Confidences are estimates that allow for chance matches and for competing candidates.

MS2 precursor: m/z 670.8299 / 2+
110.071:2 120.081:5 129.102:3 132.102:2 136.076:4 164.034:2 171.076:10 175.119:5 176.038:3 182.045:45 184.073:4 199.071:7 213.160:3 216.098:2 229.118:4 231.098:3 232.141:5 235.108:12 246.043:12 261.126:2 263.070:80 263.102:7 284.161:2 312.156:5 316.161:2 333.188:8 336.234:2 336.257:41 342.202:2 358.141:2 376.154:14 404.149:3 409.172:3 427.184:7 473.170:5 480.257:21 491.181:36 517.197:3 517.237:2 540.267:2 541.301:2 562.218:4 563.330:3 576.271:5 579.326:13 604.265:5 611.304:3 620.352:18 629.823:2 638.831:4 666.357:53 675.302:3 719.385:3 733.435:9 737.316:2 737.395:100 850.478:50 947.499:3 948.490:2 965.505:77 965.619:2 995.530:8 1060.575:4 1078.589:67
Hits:
1. DM(+15.99)LDIASVFTGR	0.99
Chemical formula: C57H93N15O20S
Theoretical neutral mass: 1339.6442 Da
Share of listed intensity explained: 73%
Cleavages seen: 10 of 11
Source protein: Semaphorin-6A (SEMA6A, Q9H2E6)
Residues: 331-342
Stretches of unproven order: D1-M2
Labelled peaks: 120.081 imm(F), 175.119 y1+, 199.071 b2-CH4SO+, 229.118 int(LD), 232.141 y2+, 261.126 int(M(+15.99)L), 263.070 b2+, 312.156 b3-CH4SO+, 316.161 y3-NH3+, 333.188 y3+, 342.202 int(LDI), 358.141 b3-H2O+, 376.154 b3+, 427.184 b4-CH4SO+, 473.170 b4-H2O+, 480.257 y4+, 491.181 b4+, 540.267 b5-CH4SO+, 576.271 a5+, 579.326 y5+, 604.265 b5+, 611.304 b6-CH4SO+, 638.831 precursor-CH4SO++, 666.357 y6+, 675.302 b6+, 719.385 y7-H2O+, 737.395 y7+, 850.478 y8+, 947.499 y9-H2O+, 965.505 y9+, 1060.575 y10-H2O+, 1078.589 y10+

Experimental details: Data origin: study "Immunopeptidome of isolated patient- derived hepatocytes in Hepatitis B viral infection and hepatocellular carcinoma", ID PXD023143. Sampled organism(s): Homo sapiens. Experimental condition: extract: HLA-I bound peptides (immunoprecipitation). A protease was not used on the sample before the peptides were measured. Acquisition details: instrument Orbitrap Fusion Lumos, fragmentation HCD.